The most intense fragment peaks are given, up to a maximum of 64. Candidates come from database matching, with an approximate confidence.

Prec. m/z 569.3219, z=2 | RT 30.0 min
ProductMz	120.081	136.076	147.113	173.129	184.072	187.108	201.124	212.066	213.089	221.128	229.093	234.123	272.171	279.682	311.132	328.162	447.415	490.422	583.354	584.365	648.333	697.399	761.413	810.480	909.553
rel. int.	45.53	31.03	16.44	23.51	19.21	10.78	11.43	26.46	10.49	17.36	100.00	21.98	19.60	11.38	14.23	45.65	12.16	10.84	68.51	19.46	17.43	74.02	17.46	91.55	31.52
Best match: NNVINPTLPR, probability 0.99
Monoisotopic mass: 1136.6302 Da
Error: -0.8 ppm
Intensity explained: 61%
Cleavages seen: 5 of 9
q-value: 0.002
Protein: Pancreatic triacylglycerol lipase (PNLIP, P16233)
Position in protein: 421-430
Organism: Homo sapiens
Observed mass: 1136.629 Da
Interpreted peaks: b2+ 229.093; y7+ 810.480; y6+ 697.399; y5+ 583.354; b3+ 328.162; y8+ 909.553; b2-NH3+ 212.066; y2+ 272.171; b3-NH3+ 311.132

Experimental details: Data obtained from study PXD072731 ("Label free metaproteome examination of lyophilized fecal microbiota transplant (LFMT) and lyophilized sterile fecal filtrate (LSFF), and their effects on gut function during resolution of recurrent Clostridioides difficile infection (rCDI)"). The sample was taken from Homo sapiens. The peptides result from digestion with trypsin. Measured on Orbitrap Exploris 480 (HCD).